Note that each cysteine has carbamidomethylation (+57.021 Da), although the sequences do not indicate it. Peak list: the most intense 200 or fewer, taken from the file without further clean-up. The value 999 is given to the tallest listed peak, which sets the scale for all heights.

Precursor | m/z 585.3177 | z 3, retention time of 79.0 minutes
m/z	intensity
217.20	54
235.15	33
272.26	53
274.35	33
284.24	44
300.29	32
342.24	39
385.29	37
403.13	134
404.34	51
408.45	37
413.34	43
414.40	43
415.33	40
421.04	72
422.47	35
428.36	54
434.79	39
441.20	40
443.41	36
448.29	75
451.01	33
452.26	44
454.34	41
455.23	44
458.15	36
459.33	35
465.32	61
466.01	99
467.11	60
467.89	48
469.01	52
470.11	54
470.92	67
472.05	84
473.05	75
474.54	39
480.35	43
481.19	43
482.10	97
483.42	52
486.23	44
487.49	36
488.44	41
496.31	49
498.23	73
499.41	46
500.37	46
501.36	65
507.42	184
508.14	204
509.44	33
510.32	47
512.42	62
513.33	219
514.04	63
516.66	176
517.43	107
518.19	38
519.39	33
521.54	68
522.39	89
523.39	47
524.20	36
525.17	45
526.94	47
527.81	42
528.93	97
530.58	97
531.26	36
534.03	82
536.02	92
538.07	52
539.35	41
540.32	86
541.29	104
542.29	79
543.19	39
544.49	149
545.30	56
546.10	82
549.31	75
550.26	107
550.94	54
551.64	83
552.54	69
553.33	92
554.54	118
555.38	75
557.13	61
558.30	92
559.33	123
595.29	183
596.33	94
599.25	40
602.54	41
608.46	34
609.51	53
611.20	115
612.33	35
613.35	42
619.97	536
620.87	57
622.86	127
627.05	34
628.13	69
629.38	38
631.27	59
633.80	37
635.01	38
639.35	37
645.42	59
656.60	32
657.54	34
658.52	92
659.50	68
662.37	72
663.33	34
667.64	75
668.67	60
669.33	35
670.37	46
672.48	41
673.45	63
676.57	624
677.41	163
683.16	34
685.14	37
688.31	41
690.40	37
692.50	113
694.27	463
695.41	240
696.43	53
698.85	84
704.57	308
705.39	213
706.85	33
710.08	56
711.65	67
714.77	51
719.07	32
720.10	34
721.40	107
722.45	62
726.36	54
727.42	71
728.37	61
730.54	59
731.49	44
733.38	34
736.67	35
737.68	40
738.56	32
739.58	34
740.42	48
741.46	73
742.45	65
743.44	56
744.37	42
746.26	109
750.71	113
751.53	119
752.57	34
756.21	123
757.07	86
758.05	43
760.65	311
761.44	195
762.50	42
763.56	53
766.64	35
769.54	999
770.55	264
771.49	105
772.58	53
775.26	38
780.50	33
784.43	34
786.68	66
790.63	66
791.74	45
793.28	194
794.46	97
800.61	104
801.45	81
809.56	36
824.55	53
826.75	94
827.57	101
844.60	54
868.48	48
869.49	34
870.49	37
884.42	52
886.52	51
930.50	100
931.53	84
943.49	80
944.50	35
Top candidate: TDWLDGK[Label:13C(6)15N(2)]HVVFGHVK[Label:13C(6)15N(2)]
Confidence: 0.99
PTMs: a heavy SILAC label on K7 and a heavy SILAC label on K15 | Theoretical neutral mass: 1752.9282 Da | Explained intensity: 24% | Cleavages seen: 9 of 14 | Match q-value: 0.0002 | Protein: Peptidyl-prolyl cis-trans isomerase F, mitochondrial (PPIF, P30405) | Organism: Homo sapiens | Observed mass: 1752.931 Da | Residues whose order the peaks leave open: T1-D2, G6-K7, F11-V14
Matched peaks: 595.29: y5, 694.27: y6, 793.28: y7, 930.50: y8, 466.01: y8(2+), 619.97: y11(2+), 676.57: y12(2+), 769.54: y13(2+), 403.13: b3, 631.27: b5, 800.61: b14(2+), 534.03: y9(2+) or b14(3+), 596.33: y5 iso1, 695.41: y6 iso1, 794.46: y7 iso1

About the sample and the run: The origin of the sample is Homo sapiens. Recorded for this sample: strain: RPE-1; material: cell lysate; extract: GFP nanotrap immunoprecipitation; silac channels: GFP (light), GFP-SNX3 (medium), GFP-SNX12 (heavy). Protein digestion was performed with trypsin. The mass spectrometer used was LTQ Orbitrap Velos, with CID as the fragmentation method. The fragment scans are low resolution (about ±0.5 m/z).